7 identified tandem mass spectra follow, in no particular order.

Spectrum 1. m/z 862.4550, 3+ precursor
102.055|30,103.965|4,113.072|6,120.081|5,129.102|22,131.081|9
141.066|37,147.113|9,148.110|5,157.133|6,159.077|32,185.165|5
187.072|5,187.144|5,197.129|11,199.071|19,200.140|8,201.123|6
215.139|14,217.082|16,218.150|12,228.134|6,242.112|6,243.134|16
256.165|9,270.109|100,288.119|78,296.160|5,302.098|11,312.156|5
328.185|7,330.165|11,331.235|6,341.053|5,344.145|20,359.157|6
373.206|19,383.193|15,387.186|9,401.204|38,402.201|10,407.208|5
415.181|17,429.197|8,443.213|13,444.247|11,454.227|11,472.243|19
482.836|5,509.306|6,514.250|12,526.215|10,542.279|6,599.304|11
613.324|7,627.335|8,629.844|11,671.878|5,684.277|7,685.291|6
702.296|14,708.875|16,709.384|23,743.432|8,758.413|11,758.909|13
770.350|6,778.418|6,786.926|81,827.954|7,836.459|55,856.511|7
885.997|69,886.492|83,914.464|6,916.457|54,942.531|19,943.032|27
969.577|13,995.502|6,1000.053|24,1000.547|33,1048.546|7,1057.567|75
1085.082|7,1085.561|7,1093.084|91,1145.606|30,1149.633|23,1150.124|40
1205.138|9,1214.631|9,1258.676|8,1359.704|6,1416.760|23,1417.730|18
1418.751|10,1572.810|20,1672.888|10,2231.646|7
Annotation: 147.113 -> y1 +K; 218.150 -> y2 +A; 331.235 -> y3 +L; 916.457 -> y8; 1145.606 -> y10 +TK; 1258.676 -> y11 +I; 629.844 -> y11 2+; 1416.760 -> y13 +GT; 708.875 -> y13 2+; 758.413 -> y14 2+ +V; 786.926 -> y15 2+ +G; 836.459 -> y16 2+ +V; 885.997 -> y17 2+ +V; 942.531 -> y18 2+ +I; 1000.053 -> y19 2+ +D; 1057.567 -> y20 2+ +D; 1093.084 -> y21 2+ +A; 1149.633 -> y22 2+ +L; 159.077 -> b2 +AS; 288.119 -> b3 +E; 401.204 -> b4 +L; 472.243 -> b5 +A; 702.296 -> b7 +DD; 914.464 -> b9 +IV; 129.102 -> y1-H2O; 200.140 -> y2-H2O; 201.123 -> y2-NH3; 778.418 -> y15-NH3 2+; 827.954 -> y16-NH3 2+; 1048.546 -> y20-H2O 2+; 1205.138 -> y23-H2O 2+; 141.066 -> b2-H2O; 270.109 -> b3-H2O; 383.193 -> b4-H2O; 454.227 -> b5-H2O; 684.277 -> b7-H2O; 995.502 -> b10-H2O; 131.081 -> a2; 373.206 -> a4; 444.247 -> a5; 187.072 -> int(AD); 187.144 -> int(TI-CO); 197.129 -> int(TI-H2O); 199.071 -> int(SE-H2O); 215.139 -> int(TI); 217.082 -> int(SE); 243.134 -> int(EL); 256.165 -> int(VVG); 302.098 -> int(ADD); 312.156 -> int(SEL-H2O); 328.185 -> int(DIV); 330.165 -> int(SEL); 344.145 -> int(DDI); 415.181 -> int(LADD); 429.197 -> int(ELAD); 443.213 -> int(DDIV); 102.055 -> E immonium; 758.909 -> y14 2+ M+1; 886.492 -> y17 2+ M+1; 943.032 -> y18 2+ M+1; 1000.547 -> y19 2+ M+1
Sequence: ASELADDIVVGVGTITKPEQC(+57.02)ALAK
Match confidence: 99%
Other contenders: nothing close
Chemical formula: C111H189N29O39S | Calculated monoisotopic mass: 2584.3418 Da | Precursor mass error: +0.5 ppm | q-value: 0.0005 | Order not shown by the fragments: A1-S2, G13-T14, T16-K17, P18-A22

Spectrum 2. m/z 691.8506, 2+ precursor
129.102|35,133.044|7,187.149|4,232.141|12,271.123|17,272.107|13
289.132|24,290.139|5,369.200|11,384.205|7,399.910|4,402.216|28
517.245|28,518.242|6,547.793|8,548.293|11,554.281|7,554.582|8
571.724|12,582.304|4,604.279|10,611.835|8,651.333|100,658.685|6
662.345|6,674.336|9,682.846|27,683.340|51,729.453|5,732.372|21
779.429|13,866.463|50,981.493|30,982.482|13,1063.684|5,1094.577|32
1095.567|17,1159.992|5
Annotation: 232.141 -> y2 +GR; 369.200 -> y3 +H; 554.281 -> y5 +GQ; 651.333 -> y6 +P; 779.429 -> y7 +K; 866.463 -> y8 +S; 981.493 -> y9 +D; 1094.577 -> y10 +L; 547.793 -> y10 2+; 611.835 -> y11 2+ +K; 289.132 -> b2 +C(+57.02)K; 402.216 -> b3 +L; 517.245 -> b4 +D; 604.279 -> b5 +S; 732.372 -> b6 +K; 271.123 -> b2-H2O; 272.107 -> b2-NH3; 384.205 -> b3-H2O; 133.044 -> a1; 682.846 -> prec-H2O 2+; 683.340 -> prec-NH3 2+
Sequence: C(+57.02)KLDSKPGQHGR
Match confidence: 99%
Other contenders: nothing close
Chemical formula: C56H95N21O18S | Calculated monoisotopic mass: 1381.6885 Da | Precursor mass error: -1.3 ppm | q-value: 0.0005 | Order not shown by the fragments: G8-Q9, G11-R12

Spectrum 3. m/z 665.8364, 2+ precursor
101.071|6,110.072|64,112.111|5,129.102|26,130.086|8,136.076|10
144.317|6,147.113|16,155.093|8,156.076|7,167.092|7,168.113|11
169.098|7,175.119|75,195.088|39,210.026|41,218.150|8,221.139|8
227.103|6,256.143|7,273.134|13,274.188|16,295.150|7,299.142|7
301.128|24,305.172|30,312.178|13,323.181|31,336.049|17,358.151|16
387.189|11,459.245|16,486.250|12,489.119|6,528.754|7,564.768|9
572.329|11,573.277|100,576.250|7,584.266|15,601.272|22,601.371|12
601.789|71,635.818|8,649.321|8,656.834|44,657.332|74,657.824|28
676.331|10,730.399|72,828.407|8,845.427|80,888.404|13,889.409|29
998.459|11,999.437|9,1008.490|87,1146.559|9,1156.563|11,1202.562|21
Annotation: 175.119 -> y1 +R; 312.178 -> y2 +H; 459.245 -> y3 +F; 572.329 -> y4 +I; 730.399 -> y6 +GT; 845.427 -> y7 +D; 1008.490 -> y8 +Y; 573.277 -> y9 2+ +H; 1202.562 -> y10 +G; 601.789 -> y10 2+; 323.181 -> b3 +KGH; 486.250 -> b4 +Y; 601.272 -> b5 +D; 1156.563 -> b10; 295.150 -> y2-NH3; 828.407 -> y7-NH3; 564.768 -> y9-NH3 2+; 168.113 -> b2-H2O; 169.098 -> b2-NH3; 305.172 -> b3-H2O; 656.834 -> prec-H2O 2+; 167.092 -> int(GH-CO); 195.088 -> int(GH); 273.134 -> int(HY-CO); 301.128 -> int(HY); 358.151 -> int(GHY); 387.189 -> int(DGTI); 110.072 -> H immonium; 136.076 -> Y immonium
Sequence: KGHYDGTIFHR
Match confidence: 99%
Other contenders: nothing close
Chemical formula: C60H87N19O16 | Calculated monoisotopic mass: 1329.6578 Da | Precursor mass error: +0.3 ppm | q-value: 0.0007 | Order not shown by the fragments: G6-T7

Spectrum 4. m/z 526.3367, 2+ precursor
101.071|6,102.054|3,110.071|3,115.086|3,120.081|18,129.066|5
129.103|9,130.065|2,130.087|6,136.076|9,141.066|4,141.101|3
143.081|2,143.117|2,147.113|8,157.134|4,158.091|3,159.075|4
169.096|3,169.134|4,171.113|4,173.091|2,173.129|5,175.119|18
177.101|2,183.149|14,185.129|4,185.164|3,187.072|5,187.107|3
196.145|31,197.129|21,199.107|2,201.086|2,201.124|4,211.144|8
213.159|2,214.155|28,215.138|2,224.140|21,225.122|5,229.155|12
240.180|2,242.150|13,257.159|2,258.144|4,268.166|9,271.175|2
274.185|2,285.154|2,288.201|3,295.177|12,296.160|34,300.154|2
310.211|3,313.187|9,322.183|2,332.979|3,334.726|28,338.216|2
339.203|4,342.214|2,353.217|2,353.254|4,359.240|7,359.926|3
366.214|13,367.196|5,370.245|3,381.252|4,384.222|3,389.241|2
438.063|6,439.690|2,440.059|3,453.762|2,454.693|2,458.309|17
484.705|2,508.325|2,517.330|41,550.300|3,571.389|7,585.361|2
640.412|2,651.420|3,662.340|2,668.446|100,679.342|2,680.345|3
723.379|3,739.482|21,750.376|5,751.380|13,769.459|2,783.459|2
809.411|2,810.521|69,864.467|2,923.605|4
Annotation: 175.119 -> y1 +R; 288.201 -> y2 +L; 359.240 -> y3 +A; 458.309 -> y4 +V; 571.389 -> y5 +I; 668.446 -> y6 +P; 334.726 -> y6 2+; 739.482 -> y7 +A; 370.245 -> y7 2+; 810.521 -> y8 +A; 923.605 -> y9 +L; 242.150 -> b2 +QL; 313.187 -> b3 +A; 384.222 -> b4 +A; 158.091 -> y1-NH3; 271.175 -> y2-NH3; 342.214 -> y3-NH3; 651.420 -> y6-NH3; 224.140 -> b2-H2O; 225.122 -> b2-NH3; 295.177 -> b3-H2O; 296.160 -> b3-NH3; 366.214 -> b4-H2O; 367.196 -> b4-NH3; 101.071 -> a1; 214.155 -> a2; 517.330 -> prec-H2O 2+; 115.086 -> int(AA-CO); 141.101 -> int(AP-CO); 143.081 -> int(AA); 143.117 -> int(VA-CO); 157.134 -> int(LA-CO); 169.096 -> int(AP); 171.113 -> int(VA); 183.149 -> int(PI-CO); 185.129 -> int(LA); 185.164 -> int(IV-CO); 211.144 -> int(PI); 213.159 -> int(IV); 310.211 -> int(PIV); 353.217 -> int(LAAP); 381.252 -> int(APIV)
Sequence: QLAAPIVALR
Match confidence: 99%
Other contenders: nothing close
Chemical formula: C48H86N14O12 | Calculated monoisotopic mass: 1050.6550 Da | Precursor mass error: +3.7 ppm | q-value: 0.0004 | Order not shown by the fragments: none

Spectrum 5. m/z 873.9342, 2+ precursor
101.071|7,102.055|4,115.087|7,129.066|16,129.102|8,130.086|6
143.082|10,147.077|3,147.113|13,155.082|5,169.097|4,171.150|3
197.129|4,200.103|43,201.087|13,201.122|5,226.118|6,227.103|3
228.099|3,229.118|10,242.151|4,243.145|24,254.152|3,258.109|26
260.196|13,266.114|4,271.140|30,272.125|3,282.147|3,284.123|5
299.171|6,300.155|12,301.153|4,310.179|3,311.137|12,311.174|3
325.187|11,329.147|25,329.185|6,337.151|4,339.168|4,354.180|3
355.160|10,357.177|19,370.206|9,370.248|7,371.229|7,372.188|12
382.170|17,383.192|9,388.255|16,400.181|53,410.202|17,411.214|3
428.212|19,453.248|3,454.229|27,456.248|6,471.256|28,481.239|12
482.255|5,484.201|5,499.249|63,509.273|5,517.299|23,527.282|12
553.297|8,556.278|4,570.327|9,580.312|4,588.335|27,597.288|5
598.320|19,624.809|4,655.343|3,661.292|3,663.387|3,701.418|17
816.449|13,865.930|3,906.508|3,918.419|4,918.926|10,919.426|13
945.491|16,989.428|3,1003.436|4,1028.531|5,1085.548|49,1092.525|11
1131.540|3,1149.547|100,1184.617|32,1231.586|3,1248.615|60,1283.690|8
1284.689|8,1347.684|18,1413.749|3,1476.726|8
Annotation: 147.113 -> y1 +K; 260.196 -> y2 +I; 388.255 -> y3 +Q; 517.299 -> y4 +E; 588.335 -> y5 +A; 701.418 -> y6 +L; 816.449 -> y7 +D; 945.491 -> y8 +E; 1092.525 -> y9 +M(+15.99); 1149.547 -> y10 +G; 1248.615 -> y11 +V; 624.809 -> y11 2+; 1347.684 -> y12 +V; 1476.726 -> y13 +E; 143.082 -> b2 +AA; 200.103 -> b3 +G; 271.140 -> b4 +A; 400.181 -> b5 +E; 499.249 -> b6 +V; 598.320 -> b7 +V; 655.343 -> b8 +G; 129.102 -> y1-H2O; 130.086 -> y1-NH3; 370.248 -> y3-H2O; 371.229 -> y3-NH3; 570.327 -> y5-H2O; 1028.531 -> y9-CH4SO; 1085.548 -> y10-CH4SO; 1131.540 -> y10-H2O; 1184.617 -> y11-CH4SO; 1231.586 -> y11-NH3; 1283.690 -> y12-CH4SO; 382.170 -> b5-H2O; 481.239 -> b6-H2O; 580.312 -> b7-H2O; 115.087 -> a2; 243.145 -> a4; 372.188 -> a5; 471.256 -> a6; 129.066 -> int(AG); 201.087 -> int(AE); 201.122 -> int(EV-CO); 229.118 -> int(EV); 242.151 -> int(QI); 258.109 -> int(EQ); 282.147 -> int(AEV-H2O); 300.155 -> int(AEV); 311.137 -> int(AEQ-H2O); 329.147 -> int(AEQ); 357.177 -> int(GAEV); 101.071 -> Q immonium; 102.055 -> E immonium; 1284.689 -> y12-CH4SO M+1
Sequence: AAGAEVVGM(+15.99)EDLAEQIK
Match confidence: 99%
Other contenders: nothing close
Chemical formula: C73H123N19O28S | Calculated monoisotopic mass: 1745.8506 Da | Precursor mass error: +1.9 ppm | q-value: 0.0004 | Order not shown by the fragments: none

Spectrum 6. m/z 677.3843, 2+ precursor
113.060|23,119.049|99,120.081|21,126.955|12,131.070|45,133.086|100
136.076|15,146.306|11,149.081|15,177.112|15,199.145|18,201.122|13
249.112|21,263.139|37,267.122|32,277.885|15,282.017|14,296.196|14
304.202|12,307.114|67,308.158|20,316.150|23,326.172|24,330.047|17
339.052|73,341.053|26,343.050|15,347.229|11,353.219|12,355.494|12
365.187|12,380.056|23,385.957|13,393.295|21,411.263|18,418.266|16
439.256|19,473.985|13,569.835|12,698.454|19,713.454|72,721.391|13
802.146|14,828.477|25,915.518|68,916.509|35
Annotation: 347.229 -> y3 +SLK; 418.266 -> y4 +A; 713.454 -> y7 +PVV; 828.477 -> y8 +D; 915.518 -> y9 +S; 326.172 -> b3 +(-17.03)-QTL; 439.256 -> b4 +L; 308.158 -> b3-H2O; 411.263 -> a4; 296.196 -> int(PVV); 316.150 -> int(LSD)
Sequence: (-17.03)-QTLLSDPVVASLK
Match confidence: 99%
Other contenders: nothing close
Chemical formula: C61H104N14O20 | Calculated monoisotopic mass: 1352.7551 Da | Precursor mass error: -0.8 ppm | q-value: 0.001 | Order not shown by the fragments: Q1-L3, P7-V9, S11-K13

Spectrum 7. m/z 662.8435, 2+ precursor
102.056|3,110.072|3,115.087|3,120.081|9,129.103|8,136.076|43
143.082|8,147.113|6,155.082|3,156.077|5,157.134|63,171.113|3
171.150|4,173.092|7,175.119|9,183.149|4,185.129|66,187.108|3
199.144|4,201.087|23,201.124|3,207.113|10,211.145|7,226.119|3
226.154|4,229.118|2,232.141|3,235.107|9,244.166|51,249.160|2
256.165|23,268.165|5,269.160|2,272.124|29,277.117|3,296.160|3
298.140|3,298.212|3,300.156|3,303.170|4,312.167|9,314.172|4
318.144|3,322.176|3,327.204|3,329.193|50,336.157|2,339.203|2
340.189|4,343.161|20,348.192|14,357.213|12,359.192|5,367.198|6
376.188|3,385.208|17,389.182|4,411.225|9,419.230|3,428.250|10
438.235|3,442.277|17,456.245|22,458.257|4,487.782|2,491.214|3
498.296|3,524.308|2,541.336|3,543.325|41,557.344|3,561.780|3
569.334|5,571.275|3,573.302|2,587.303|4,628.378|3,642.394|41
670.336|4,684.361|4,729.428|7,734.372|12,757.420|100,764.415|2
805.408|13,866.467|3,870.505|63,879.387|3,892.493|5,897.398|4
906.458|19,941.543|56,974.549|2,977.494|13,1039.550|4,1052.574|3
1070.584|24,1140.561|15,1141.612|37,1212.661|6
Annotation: 147.113 -> y1 +K; 244.166 -> y2 +P; 359.192 -> y3 +D; 458.257 -> y4 +V; 587.303 -> y5 +E; 734.372 -> y6 +F; 805.408 -> y7 +A; 906.458 -> y8 +T; 977.494 -> y9 +A; 1140.561 -> y10 +Y; 185.129 -> b2 +AI; 348.192 -> b3 +Y; 419.230 -> b4 +A; 129.103 -> y1-H2O; 226.154 -> y2-H2O; 561.780 -> y10-H2O 2+; 573.302 -> b6-H2O; 157.134 -> a2; 318.144 -> int(YAT-H2O); 336.157 -> int(YAT); 376.188 -> int(FEV); 491.214 -> int(FEVD); 102.056 -> E immonium; 120.081 -> F immonium; 136.076 -> Y immonium
Sequence: AIYATAFEVDPK
Match confidence: 99%
Other contenders: nothing close
Chemical formula: C62H93N13O19 | Calculated monoisotopic mass: 1323.6711 Da | Precursor mass error: +1.0 ppm | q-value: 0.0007 | Order not shown by the fragments: A1-I2

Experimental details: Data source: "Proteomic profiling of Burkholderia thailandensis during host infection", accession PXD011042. Species in the dataset: Homo sapiens and Burkholderia thailandensis. The study applies BONCAT labelling (azidonorleucine incorporated through an engineered methionyl-tRNA synthetase, then biotin click chemistry and streptavidin enrichment) to Burkholderia thailandensis. It profiles the bacterial proteome during infection of A549 human lung epithelial cells and compares it with bacterial monoculture in LB. Input lysates and enriched eluates were analysed, with three biological replicates per condition for the quantitative comparison. Digestion protease: trypsin. The measurements were made on Q Exactive.